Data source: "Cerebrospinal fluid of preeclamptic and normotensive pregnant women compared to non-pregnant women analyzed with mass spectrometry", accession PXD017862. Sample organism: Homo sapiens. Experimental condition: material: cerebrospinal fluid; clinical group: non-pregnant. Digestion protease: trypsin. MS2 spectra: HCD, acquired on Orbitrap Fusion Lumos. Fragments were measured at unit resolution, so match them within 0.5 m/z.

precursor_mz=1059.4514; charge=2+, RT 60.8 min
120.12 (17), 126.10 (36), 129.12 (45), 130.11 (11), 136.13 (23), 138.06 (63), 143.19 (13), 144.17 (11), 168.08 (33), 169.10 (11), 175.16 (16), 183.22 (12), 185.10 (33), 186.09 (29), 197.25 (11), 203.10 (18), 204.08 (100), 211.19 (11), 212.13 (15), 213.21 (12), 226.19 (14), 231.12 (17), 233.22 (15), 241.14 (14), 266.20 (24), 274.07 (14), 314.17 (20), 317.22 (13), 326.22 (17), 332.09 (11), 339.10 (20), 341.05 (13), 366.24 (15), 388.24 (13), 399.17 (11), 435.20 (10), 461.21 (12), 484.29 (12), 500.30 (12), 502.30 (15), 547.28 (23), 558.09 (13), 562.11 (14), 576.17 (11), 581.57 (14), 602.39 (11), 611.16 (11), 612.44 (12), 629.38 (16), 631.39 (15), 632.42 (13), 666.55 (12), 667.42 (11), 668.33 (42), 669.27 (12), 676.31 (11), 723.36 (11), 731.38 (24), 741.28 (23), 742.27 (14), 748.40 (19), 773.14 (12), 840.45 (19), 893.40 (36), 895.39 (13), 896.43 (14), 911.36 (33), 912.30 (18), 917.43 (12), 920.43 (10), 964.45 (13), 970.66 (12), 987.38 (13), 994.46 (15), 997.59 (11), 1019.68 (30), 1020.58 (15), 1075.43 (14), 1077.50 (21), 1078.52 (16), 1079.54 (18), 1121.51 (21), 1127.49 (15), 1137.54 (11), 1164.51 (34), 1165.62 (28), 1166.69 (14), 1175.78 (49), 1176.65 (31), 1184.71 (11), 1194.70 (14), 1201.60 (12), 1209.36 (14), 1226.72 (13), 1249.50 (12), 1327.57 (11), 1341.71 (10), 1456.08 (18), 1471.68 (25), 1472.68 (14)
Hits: unknown